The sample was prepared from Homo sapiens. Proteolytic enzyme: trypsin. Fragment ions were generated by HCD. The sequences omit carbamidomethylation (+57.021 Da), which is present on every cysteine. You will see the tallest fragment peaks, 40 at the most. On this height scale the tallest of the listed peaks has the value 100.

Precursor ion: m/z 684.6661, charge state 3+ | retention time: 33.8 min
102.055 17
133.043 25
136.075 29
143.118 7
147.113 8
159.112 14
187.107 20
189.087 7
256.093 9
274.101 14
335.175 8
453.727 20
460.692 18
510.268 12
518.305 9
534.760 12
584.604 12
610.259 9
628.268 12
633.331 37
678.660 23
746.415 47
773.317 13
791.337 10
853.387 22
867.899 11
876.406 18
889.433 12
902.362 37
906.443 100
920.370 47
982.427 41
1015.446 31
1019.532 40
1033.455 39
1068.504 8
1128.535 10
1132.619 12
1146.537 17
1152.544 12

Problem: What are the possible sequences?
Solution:
1. [Acetyl]-ADRDQYELLCLDNTRK - high

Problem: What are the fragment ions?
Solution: 102.055 = immonium E; 133.043 = immonium C(cam); 136.075 = immonium Y; 147.113 = y(1); 453.727 = y(7)^2; 460.692 = b(7)^2; 510.268 = y(8)^2; 518.305 = y(4); 610.259 = b(5)-H2O; 628.268 = b(5); 633.331 = y(5); 678.660 = precursor-H2O^3; 746.415 = y(6); 773.317 = b(6)-H2O; 791.337 = b(6); 902.362 = b(7)-H2O; 906.443 = y(7); 920.370 = b(7); 1015.446 = b(8)-H2O; 1019.532 = y(8); 1033.455 = b(8); 1128.535 = b(9)-H2O; 1132.619 = y(9); 1146.537 = b(9)

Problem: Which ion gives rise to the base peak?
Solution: That peak, m/z 906.443, is y(7): the last 7 residues (CLDNTRK), charge 1+.